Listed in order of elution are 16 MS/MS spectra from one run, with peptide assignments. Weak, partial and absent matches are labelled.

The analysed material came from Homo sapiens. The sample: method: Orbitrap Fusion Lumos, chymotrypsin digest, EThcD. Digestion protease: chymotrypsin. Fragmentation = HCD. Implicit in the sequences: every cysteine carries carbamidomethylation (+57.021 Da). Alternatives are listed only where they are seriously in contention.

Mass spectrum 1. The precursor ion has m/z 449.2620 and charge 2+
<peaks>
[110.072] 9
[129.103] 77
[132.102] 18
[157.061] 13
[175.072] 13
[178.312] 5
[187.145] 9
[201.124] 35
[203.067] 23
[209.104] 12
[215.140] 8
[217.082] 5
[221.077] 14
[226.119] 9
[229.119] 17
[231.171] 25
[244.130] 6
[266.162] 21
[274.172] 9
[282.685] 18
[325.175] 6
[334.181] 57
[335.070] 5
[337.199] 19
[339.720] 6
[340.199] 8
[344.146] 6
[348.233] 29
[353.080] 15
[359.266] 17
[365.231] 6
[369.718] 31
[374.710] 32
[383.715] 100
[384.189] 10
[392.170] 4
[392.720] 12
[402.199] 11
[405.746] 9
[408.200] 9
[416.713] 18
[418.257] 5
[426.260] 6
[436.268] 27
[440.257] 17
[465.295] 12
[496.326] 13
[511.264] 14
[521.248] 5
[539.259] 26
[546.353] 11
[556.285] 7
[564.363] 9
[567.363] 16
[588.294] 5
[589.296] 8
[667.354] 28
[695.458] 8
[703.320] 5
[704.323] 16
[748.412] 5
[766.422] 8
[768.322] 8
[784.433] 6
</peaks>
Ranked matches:
* SDKAHKVL: secure
Assignments: b_7++ at 383.715 | b_6++ at 334.181 | b_7-H2O++ at 374.710 | y_6++ at 348.233 | b_6 at 667.354 | internal-AHKV at 436.268 | b_5 at 539.259 | y_2 at 231.171 | b_2 at 203.067 | internal-HK at 266.162 | internal-KAH at 337.199 | y_1 at 132.102 | parent-H2O++ at 440.257 | y_3 at 359.266 | y_5 at 567.363 | a_5 at 511.264 | a_2 at 175.072 | y_4 at 496.326 | internal-AH at 209.104 | internal-KAHK at 465.295 | b_4 at 402.199 | b_4-H2O at 384.189 | y_7++ at 405.746 | immonium H at 110.072 | y_6 at 695.458 | b_7 at 766.422 | internal-DK at 244.130 | y_6-NH3++ at 339.720 | b_6-H2O++ at 325.175 | internal-HKV at 365.231 | b_7-H2O at 748.412 | b_5-H2O at 521.248

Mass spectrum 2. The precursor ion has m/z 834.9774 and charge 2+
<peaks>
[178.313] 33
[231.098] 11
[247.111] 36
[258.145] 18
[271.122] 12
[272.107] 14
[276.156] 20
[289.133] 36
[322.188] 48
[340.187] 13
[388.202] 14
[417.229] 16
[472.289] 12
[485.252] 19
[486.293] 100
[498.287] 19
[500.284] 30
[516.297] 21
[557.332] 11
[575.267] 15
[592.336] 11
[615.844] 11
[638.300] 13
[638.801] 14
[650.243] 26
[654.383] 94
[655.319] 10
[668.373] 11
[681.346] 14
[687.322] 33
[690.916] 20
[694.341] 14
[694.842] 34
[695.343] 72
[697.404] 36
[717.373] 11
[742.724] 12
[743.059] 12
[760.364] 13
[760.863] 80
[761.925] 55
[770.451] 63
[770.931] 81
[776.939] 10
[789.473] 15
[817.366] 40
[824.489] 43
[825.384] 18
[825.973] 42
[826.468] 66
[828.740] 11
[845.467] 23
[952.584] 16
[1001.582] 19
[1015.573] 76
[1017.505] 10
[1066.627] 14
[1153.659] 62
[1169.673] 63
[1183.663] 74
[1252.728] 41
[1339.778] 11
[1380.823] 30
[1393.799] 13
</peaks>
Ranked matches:
* KCKVSNKGLPAPIEK: secure
Assignments: y_4 at 486.293 | y_6 at 654.383 | y_14++ at 770.931 | b_9 at 1015.573 | b_11 at 1183.663 | parent-NH3++ at 826.468 | y_11 at 1153.659 | b_14++ at 761.925 | y_8 at 824.489 | parent-H2O++ at 825.973 | y_12 at 1252.728 | b_2 at 289.133 | b_13++ at 697.404 | y_13 at 1380.823 | b_7 at 845.467 | b_4 at 516.297 | y_13++ at 690.916 | y_2 at 276.156 | b_4-H2O at 498.287 | y_2-H2O at 258.145 | y_9 at 952.584 | b_3 at 417.229 | y_10 at 1066.627 | internal-CKV at 388.202 | b_2-NH3 at 272.107 | internal-PIE at 340.187 | b_13 at 1393.799 | b_2-H2O at 271.122 | y_5 at 557.332 | b_11++ at 592.336 | b_6 at 717.373

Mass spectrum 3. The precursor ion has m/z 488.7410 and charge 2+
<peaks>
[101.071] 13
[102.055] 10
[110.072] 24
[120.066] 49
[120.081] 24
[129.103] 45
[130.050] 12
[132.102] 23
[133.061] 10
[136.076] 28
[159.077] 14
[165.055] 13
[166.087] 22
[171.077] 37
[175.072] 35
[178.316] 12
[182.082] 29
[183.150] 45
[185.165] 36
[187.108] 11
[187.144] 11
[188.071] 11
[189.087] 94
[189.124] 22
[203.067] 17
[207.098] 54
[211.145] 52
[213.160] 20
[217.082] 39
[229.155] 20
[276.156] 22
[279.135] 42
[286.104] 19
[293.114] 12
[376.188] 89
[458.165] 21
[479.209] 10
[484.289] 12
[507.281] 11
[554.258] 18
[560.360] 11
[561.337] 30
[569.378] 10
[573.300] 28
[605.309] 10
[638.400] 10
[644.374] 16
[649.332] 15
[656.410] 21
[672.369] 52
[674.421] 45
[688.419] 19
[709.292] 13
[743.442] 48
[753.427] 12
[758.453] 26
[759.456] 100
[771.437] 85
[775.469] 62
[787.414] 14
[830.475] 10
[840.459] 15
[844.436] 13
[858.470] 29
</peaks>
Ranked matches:
* TIHDSIQY: outside chance
Assignments: y_1 at 182.082 | immonium Y at 136.076 | immonium H at 110.072 | b_5 at 554.258 | b_6-H2O at 649.332 | immonium Q at 101.071 | y_2-NH3 at 293.114 | a_2 at 187.144

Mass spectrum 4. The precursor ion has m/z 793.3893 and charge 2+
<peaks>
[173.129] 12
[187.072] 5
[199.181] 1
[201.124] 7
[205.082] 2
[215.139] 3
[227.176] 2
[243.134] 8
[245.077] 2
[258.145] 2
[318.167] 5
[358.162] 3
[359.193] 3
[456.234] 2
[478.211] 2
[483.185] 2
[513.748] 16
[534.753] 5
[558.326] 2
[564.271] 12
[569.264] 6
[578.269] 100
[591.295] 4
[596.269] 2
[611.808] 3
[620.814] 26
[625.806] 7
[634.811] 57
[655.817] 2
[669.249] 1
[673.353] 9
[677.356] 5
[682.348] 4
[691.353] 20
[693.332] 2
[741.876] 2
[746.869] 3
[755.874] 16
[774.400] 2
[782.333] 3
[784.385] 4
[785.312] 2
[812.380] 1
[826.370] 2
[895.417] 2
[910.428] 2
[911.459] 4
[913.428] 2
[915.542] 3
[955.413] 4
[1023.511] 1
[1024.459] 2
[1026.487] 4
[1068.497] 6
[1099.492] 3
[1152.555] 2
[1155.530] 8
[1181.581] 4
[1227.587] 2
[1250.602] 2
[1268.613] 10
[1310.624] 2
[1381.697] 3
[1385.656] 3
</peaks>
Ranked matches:
* SLGTKADTHDEILEG: secure
Assignments: b_11++ at 578.269 | b_12++ at 634.811 | b_13++ at 691.353 | b_10++ at 513.748 | b_14++ at 755.874 | a_2 at 173.129 | b_12 at 1268.613 | b_7 at 673.353 | b_11 at 1155.530 | internal-EI at 243.134 | b_12-H2O++ at 625.806 | b_2 at 201.124 | b_11-H2O++ at 569.264 | y_2-H2O at 187.072 | y_3 at 318.167 | b_9 at 911.459 | b_13-H2O++ at 682.348 | b_10 at 1026.487 | parent-H2O++ at 784.385 | internal-DEI at 358.162 | internal-EI-CO at 215.139 | b_13 at 1381.697 | b_4 at 359.193 | b_14-H2O++ at 746.869 | y_10 at 1099.492 | y_13 at 1385.656 | y_11 at 1227.587 | y_2 at 205.082 | y_13++ at 693.332 | y_12-H2O at 1310.624 | y_12-H2O++ at 655.817 | b_3 at 258.145 | b_9++ at 456.234 | internal-DE at 245.077 | y_8-H2O at 895.417 | internal-THDE at 483.185 | y_8 at 913.428 | b_6 at 558.326 | b_8 at 774.400 | internal-IL at 227.176 | b_12-H2O at 1250.602 | internal-IL-CO at 199.181 | y_7 at 812.380

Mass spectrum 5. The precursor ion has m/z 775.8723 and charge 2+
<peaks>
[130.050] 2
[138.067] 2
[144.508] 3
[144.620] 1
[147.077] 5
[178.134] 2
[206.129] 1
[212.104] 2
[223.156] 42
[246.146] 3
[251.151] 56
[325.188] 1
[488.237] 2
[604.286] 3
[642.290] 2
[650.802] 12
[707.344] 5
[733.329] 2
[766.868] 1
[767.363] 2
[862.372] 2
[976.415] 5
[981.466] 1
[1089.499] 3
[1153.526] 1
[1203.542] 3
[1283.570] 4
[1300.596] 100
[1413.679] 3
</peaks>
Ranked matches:
* HLPNLNEEQRN[Ammonia-loss]GF: uncertain
* HLPNLNEEQ[Ammonia-loss]RNGF: outside chance
Same sequence; the site is what is uncertain.
Assignments, taking the likeliest candidate: y_11 at 1300.596 | b_2 at 251.151 | a_2 at 223.156 | y_11++ at 650.802 | y_12++ at 707.344 | y_8 at 976.415 | y_11-NH3 at 1283.570 | y_12 at 1413.679 | y_9 at 1089.499 | y_10 at 1203.542 | y_5 at 604.286 | y_6 at 733.329 | internal-PN at 212.104 | parent-NH3++ at 767.363 | y_7 at 862.372 | y_11-NH3++ at 642.290 | internal-LPN at 325.188 | parent-H2O++ at 766.868

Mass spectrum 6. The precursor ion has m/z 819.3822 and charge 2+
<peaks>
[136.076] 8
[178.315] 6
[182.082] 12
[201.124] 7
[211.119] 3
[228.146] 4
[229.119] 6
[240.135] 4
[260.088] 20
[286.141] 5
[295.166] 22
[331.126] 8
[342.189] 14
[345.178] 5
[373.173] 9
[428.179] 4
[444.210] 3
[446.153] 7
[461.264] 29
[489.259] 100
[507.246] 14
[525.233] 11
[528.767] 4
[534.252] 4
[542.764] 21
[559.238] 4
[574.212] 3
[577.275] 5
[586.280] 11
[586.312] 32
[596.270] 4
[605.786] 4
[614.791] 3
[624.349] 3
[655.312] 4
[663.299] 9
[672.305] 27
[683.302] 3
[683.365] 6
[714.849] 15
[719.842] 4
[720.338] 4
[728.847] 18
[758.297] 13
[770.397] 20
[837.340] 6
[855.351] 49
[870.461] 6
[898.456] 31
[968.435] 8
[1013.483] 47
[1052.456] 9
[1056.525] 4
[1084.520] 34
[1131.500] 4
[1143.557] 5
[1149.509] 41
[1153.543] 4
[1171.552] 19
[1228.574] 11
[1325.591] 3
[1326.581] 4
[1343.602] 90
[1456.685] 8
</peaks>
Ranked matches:
* ARNFPPSQDASGDLY: secure
Assignments: b_4 at 489.259 | b_13 at 1343.602 | b_9 at 1013.483 | y_11 at 1149.509 | b_10 at 1084.520 | b_5 at 586.312 | b_8 at 898.456 | a_4 at 461.264 | b_13++ at 672.305 | y_2 at 295.166 | b_10++ at 542.764 | internal-SGD at 260.088 | b_7 at 770.397 | b_11 at 1171.552 | b_14++ at 728.847 | b_9++ at 507.246 | b_3 at 342.189 | y_1 at 182.082 | b_12 at 1228.574 | b_11++ at 586.280 | internal-PPSQD at 525.233 | y_10 at 1052.456 | b_13-H2O++ at 663.299 | internal-SGDL at 373.173 | immonium Y at 136.076 | b_14 at 1456.685 | internal-SQD at 331.126 | internal-DL-CO at 201.124 | b_6 at 683.365 | internal-DL at 229.119 | a_8 at 870.461 | internal-GDL at 286.141 | a_11 at 1143.557 | b_11-H2O++ at 577.275 | b_2 at 228.146 | b_11-H2O at 1153.543 | b_12-H2O++ at 605.786 | y_11-H2O at 1131.500 | a_10 at 1056.525 | internal-PPSQDA at 596.270 | b_14-NH3++ at 720.338 | b_14-H2O++ at 719.842 | internal-PSQD at 428.179 | b_10-NH3++ at 534.252 | b_13-NH3 at 1326.581 | b_2-NH3 at 211.119 | b_13-H2O at 1325.591 | b_12++ at 614.791

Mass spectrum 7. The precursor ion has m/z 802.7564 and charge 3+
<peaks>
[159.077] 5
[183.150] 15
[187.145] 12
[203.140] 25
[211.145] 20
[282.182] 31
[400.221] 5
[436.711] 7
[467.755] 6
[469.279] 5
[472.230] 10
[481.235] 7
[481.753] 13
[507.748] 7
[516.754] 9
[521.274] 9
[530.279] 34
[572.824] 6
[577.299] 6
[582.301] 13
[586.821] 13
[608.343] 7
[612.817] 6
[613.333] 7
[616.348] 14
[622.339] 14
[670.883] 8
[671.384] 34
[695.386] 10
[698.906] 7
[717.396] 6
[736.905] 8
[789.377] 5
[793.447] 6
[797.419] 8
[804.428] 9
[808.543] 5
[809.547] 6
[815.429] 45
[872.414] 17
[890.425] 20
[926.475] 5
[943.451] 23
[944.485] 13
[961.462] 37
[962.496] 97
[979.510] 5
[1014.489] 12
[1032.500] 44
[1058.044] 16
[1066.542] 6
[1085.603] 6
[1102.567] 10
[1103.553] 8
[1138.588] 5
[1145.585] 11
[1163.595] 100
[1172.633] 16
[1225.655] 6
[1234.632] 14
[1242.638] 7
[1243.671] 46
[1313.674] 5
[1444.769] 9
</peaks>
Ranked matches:
* SASTKGPSVFPLAPSSKSTSGGTAAL: probable
Assignments: y_13 at 1163.595 | b_10 at 962.496 | b_13 at 1243.671 | b_9 at 815.429 | b_11++ at 530.279 | internal-PLA at 282.182 | y_2 at 203.140 | internal-PL at 211.145 | b_23-H2O++ at 1058.044 | b_12 at 1172.633 | internal-PL-CO at 183.150 | y_14 at 1234.632 | b_13++ at 622.339 | b_10++ at 481.753 | b_10-H2O at 944.485 | b_12++ at 586.821 | y_13++ at 582.301 | y_13-H2O at 1145.585 | b_24++ at 1102.567 | y_16 at 1444.769 | b_11-H2O++ at 521.274 | b_9-H2O at 797.419 | b_13-H2O++ at 613.333 | y_12 at 1066.542 | b_13-H2O at 1225.655 | y_11 at 979.510 | b_2 at 159.077 | internal-PSSK at 400.221

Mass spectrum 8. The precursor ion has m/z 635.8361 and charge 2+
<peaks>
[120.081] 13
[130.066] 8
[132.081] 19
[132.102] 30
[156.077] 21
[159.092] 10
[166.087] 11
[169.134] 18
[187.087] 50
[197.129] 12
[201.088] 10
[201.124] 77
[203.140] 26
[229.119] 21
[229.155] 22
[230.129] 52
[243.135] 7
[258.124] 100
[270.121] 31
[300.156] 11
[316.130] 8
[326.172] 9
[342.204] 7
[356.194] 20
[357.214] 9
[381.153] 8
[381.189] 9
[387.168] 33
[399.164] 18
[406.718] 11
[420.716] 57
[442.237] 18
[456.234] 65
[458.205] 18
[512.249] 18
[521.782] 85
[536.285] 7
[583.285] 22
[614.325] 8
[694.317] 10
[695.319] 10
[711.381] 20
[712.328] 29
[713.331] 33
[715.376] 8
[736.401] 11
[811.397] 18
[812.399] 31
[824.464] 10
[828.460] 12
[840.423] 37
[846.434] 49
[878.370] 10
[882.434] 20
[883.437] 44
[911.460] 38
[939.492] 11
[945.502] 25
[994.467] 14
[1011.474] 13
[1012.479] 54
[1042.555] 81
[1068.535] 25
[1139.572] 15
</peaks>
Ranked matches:
* DLPVGRSVDEAL: secure
Assignments: y_10++ at 521.782 | y_10 at 1042.555 | a_2 at 201.124 | y_8 at 846.434 | y_1 at 132.102 | y_2 at 203.140 | b_10 at 1068.535 | y_9 at 945.502 | b_2 at 229.119 | b_11 at 1139.572 | b_9 at 939.492 | b_8 at 824.464 | b_3 at 326.172

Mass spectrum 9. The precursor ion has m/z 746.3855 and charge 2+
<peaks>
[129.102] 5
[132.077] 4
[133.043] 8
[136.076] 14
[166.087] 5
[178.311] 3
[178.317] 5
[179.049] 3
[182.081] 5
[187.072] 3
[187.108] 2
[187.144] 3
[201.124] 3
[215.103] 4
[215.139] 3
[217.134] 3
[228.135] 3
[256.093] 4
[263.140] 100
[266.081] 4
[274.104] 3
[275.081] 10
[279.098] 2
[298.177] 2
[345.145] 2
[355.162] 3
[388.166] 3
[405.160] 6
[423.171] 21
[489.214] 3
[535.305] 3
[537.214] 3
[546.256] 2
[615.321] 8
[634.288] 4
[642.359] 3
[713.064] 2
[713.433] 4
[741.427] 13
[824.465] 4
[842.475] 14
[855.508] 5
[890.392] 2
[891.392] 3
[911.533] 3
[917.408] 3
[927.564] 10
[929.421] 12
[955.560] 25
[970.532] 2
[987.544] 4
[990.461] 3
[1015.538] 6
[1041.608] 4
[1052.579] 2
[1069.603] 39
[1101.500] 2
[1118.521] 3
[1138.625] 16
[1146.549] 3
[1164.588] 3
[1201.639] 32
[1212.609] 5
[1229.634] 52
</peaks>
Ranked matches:
* VDLGRTVTINCPF: secure
Assignments: y_2 at 263.140 | b_11 at 1229.634 | b_10 at 1069.603 | a_11 at 1201.639 | b_9 at 955.560 | y_3 at 423.171 | b_8 at 842.475 | b_7 at 741.427 | a_9 at 927.564 | internal-NC at 275.081 | b_11++ at 615.321 | immonium C(cam) at 133.043 | y_3-H2O at 405.160 | b_11-NH3 at 1212.609 | y_1 at 166.087 | a_10 at 1041.608 | b_8-H2O at 824.465 | b_2 at 215.103 | a_7 at 713.433 | b_10++ at 535.305 | internal-IN at 228.135 | internal-TV at 201.124 | internal-INC at 388.166 | internal-TINC at 489.214 | y_10 at 1164.588 | internal-TI-CO at 187.144 | y_4 at 537.214 | b_6 at 642.359 | internal-TI at 215.139 | a_2 at 187.108 | b_10-NH3 at 1052.579

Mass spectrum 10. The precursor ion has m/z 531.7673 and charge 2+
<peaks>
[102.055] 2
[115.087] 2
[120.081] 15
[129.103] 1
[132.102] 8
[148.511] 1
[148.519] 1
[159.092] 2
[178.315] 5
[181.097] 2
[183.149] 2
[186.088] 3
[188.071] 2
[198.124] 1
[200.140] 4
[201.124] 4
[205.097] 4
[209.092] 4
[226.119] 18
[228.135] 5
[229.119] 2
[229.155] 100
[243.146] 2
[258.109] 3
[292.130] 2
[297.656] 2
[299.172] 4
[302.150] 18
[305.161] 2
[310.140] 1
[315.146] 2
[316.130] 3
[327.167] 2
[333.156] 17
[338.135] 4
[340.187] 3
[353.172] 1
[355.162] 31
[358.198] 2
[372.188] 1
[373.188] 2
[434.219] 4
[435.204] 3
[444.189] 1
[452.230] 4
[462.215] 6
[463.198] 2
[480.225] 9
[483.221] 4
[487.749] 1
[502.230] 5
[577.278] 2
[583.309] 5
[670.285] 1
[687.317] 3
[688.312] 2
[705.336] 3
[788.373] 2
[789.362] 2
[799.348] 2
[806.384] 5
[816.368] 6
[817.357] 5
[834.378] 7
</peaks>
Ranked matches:
* QGFFPQEPL: secure
Assignments: y_2 at 229.155 | internal-PQE at 355.162 | internal-PQ at 226.119 | b_3 at 333.156 | immonium F at 120.081 | b_4 at 480.225 | y_1 at 132.102 | b_7 at 834.378 | b_7-H2O at 816.368 | b_4-H2O at 462.215 | b_7-NH3 at 817.357 | a_7 at 806.384 | y_5 at 583.309 | internal-FPQE at 502.230 | internal-GF at 205.097 | a_4 at 452.230 | b_2 at 186.088 | b_3-NH3 at 316.130 | y_3-H2O at 340.187 | b_6 at 705.336 | internal-QE at 258.109 | b_4-NH3 at 463.198 | b_6-NH3 at 688.312 | immonium E at 102.055 | b_5 at 577.278 | b_3-H2O at 315.146 | internal-FPQ at 373.188 | a_3 at 305.161 | y_3 at 358.198 | internal-PQ-CO at 198.124

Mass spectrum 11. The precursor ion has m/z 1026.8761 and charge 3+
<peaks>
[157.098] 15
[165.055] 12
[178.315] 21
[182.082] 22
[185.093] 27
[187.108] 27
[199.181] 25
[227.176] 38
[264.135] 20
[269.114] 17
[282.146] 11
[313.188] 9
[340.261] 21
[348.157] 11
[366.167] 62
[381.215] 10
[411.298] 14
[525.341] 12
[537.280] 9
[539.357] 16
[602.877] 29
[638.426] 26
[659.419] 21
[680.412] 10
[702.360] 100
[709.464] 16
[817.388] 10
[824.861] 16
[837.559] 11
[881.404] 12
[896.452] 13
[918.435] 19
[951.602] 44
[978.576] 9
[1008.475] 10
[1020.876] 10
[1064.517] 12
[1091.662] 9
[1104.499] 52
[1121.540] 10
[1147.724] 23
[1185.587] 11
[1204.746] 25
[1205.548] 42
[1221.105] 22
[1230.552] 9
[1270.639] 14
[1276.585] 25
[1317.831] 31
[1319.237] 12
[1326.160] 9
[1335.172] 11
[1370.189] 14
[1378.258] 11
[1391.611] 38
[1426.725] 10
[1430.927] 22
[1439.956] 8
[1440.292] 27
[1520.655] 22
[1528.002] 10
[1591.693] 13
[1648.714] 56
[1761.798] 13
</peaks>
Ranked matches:
* IIAQVAKNPVGLIGAEN[Deamidated]ATGETDPSHSKFL: uncertain
Assignments: b_2 at 227.176 | b_13 at 1317.831 | b_12++ at 602.877 | b_12 at 1204.746 | a_2 at 199.181 | b_13++ at 659.419 | y_17 at 1761.798 | y_17++ at 881.404 | b_5 at 525.341 | y_28++ at 1426.725 | parent-H2O+++ at 1020.876 | b_11 at 1091.662

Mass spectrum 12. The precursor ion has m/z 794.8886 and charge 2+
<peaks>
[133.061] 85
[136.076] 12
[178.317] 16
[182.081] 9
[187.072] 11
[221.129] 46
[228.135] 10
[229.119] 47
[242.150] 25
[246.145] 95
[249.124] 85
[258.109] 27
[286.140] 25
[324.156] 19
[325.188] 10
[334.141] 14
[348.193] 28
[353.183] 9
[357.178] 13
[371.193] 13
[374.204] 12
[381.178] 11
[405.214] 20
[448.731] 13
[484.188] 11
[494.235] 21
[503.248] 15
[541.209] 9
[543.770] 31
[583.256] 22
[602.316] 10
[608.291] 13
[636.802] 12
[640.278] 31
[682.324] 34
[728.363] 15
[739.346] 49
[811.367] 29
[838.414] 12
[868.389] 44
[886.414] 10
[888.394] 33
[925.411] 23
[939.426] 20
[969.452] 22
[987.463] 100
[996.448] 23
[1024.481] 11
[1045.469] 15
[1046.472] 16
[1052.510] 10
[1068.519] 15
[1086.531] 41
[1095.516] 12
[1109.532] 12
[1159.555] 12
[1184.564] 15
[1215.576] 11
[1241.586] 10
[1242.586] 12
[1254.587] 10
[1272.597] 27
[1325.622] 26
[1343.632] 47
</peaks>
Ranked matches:
* TFVGPPECVVEGALN: secure
Assignments: b_9 at 987.463 | y_2 at 246.145 | b_2 at 249.124 | y_1 at 133.061 | y_2-NH3 at 229.119 | b_13 at 1343.632 | a_2 at 221.129 | b_10 at 1086.531 | internal-PPECVV at 682.324 | b_8 at 888.394 | b_3 at 348.193 | b_12 at 1272.597 | internal-EGA at 258.109 | b_13-H2O at 1325.622 | internal-VEG at 286.140 | internal-GAL at 242.150 | internal-PPECV at 583.256 | b_9-H2O at 969.452 | b_4 at 405.214 | internal-PPE at 324.156 | b_7 at 728.363 | b_10-H2O at 1068.519 | y_5 at 503.248 | y_11 at 1184.564 | internal-EGAL at 371.193 | y_4-NH3 at 357.178 | y_12 iso1 at 1242.586 | y_4 at 374.204 | internal-GPPE at 381.178 | b_11 at 1215.576 | internal-EG at 187.072 | internal-PPEC at 484.188 | y_12 at 1241.586 | y_2-H2O at 228.135 | b_12-H2O at 1254.587 | y_6 at 602.316

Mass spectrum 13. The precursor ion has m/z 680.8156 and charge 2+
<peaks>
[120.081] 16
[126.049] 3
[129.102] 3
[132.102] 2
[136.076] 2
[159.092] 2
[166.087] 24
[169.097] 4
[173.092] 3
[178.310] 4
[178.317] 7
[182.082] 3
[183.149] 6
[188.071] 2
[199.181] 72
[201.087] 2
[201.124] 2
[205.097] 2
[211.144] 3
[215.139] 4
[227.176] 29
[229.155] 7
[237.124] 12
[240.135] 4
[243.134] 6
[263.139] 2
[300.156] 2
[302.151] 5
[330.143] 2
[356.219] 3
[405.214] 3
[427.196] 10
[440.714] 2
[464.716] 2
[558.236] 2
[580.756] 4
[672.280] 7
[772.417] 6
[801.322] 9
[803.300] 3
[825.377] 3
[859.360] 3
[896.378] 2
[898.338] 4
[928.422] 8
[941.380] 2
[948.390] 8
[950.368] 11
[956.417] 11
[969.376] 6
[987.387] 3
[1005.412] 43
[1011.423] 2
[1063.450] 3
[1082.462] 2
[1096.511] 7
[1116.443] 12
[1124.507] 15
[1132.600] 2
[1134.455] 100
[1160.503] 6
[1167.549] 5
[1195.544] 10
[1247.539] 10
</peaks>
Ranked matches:
* IIEGFENMPAAF and a sodium ion in place of a proton (+21.982 Da), position not fixed by the fragments: probable
Assignments: y_10 at 1134.455 | a_2 at 199.181 | y_9 at 1005.412 | b_2 at 227.176 | y_1 at 166.087 | immonium F at 120.081 | b_10 at 1124.507 | y_2 at 237.124 | y_10-H2O at 1116.443 | b_8 at 956.417 | y_11 at 1247.539 | b_11 at 1195.544 | y_7 at 801.322 | y_8 at 948.390 | a_8 at 928.422 | a_10 at 1096.511 | internal-IE at 243.134 | a_11 at 1167.549 | internal-IE-CO at 215.139 | internal-PA at 169.097 | internal-PAA at 240.135 | y_4 at 405.214 | b_3 at 356.219 | b_7 at 825.377 | internal-GF at 205.097 | internal-IEG at 300.156

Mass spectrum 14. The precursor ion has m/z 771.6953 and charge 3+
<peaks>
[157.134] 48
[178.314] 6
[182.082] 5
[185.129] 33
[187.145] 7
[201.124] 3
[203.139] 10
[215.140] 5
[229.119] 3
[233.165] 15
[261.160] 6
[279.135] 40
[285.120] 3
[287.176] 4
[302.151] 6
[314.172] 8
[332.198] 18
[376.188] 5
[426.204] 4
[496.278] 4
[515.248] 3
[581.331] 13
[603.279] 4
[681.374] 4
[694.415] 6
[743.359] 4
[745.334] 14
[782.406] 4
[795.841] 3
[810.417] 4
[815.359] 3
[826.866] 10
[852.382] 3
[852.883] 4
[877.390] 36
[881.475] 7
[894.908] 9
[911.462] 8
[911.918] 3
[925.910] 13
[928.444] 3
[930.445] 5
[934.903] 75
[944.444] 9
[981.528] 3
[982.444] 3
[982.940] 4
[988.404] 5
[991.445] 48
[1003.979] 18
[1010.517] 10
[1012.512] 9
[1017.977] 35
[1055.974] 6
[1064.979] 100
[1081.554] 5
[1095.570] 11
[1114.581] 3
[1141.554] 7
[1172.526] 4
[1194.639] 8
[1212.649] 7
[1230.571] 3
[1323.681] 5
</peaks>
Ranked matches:
* AIFLDTYPNDETTERVFPY + a sodium ion in place of a proton (+21.982 Da) (site open): probable
Assignments: y_17++ at 1064.979 | y_15++ at 934.903 | y_16++ at 991.445 | a_2 at 157.134 | y_2 at 279.135 | y_14++ at 877.390 | b_17++ at 1017.977 | b_2 at 185.129 | b_3 at 332.198 | internal-IF-CO at 233.165 | y_12++ at 745.334 | y_13++ at 826.866 | y_8 at 1012.512 | b_15++ at 894.908 | b_16++ at 944.444 | y_7 at 911.462 | y_9 at 1141.554 | y_17-H2O++ at 1055.974 | internal-IF at 261.160 | y_1 at 182.082 | internal-FLD at 376.188 | y_16-NH3++ at 982.940 | b_10 at 1172.526 | y_6 at 810.417 | y_5 at 681.374 | y_3 at 426.204 | internal-LD-CO at 201.124 | internal-LD at 229.119 | y_16-H2O++ at 982.444

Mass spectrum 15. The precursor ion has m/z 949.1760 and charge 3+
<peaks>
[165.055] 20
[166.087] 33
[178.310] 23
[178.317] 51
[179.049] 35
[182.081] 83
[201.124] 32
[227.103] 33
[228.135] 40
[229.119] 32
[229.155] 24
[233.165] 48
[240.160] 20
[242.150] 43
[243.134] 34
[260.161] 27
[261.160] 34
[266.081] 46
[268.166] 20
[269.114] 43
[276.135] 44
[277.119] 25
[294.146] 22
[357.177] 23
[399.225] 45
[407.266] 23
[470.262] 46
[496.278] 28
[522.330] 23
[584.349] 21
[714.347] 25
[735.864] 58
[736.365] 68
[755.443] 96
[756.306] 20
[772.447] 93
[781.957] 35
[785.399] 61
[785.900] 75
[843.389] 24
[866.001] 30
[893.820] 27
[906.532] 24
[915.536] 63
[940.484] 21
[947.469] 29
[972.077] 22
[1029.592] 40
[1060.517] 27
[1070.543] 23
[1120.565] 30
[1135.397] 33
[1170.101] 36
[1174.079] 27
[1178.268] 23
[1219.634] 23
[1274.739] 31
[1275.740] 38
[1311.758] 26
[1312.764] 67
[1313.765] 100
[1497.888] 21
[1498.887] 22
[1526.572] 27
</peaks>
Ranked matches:
* LRVTTVASHTSDSDVPSGVTEVVVKLF as its M+2 isotope: uncertain
Assignments: b_15++ iso1 at 785.900 | b_14++ iso1 at 736.365 | b_15++ at 785.399 | b_14++ at 735.864 | y_12 iso1 at 1275.740 | y_2-H2O at 261.160 | y_1 at 166.087 | y_12 at 1274.739 | y_3 at 407.266

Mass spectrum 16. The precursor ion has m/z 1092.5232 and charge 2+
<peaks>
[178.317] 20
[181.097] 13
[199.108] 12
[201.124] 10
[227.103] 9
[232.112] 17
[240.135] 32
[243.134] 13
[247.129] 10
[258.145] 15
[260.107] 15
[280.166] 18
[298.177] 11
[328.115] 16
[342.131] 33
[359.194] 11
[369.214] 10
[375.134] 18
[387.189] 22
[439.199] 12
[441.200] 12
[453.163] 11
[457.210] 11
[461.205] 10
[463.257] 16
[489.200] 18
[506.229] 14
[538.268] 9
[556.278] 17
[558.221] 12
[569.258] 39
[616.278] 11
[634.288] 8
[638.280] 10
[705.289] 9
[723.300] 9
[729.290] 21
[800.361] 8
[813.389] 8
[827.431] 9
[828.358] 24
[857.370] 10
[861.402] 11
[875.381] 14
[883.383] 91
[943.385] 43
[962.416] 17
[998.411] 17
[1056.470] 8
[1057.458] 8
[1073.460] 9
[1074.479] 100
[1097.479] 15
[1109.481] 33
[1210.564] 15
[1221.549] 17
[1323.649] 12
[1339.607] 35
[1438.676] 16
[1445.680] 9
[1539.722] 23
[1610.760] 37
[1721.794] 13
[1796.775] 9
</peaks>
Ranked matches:
* EFPTVATVEIVDPGDEPTVF, carrying a sodium ion in place of a proton (+21.982 Da) at an undetermined site: uncertain
Assignments: y_15 at 1610.760 | y_12 at 1339.607 | internal-DEP at 342.131 | y_14 at 1539.722 | internal-PTV-H2O at 280.166 | y_9 at 998.411 | b_5-H2O at 556.278 | y_4 at 463.257 | y_13 at 1438.676 | y_11 at 1210.564 | y_10 at 1097.479 | b_16 at 1721.794 | b_12 at 1323.649 | internal-PTV at 298.177 | y_8 at 861.402 | b_4-H2O at 457.210 | internal-PTVA at 369.214 | b_8-H2O at 827.431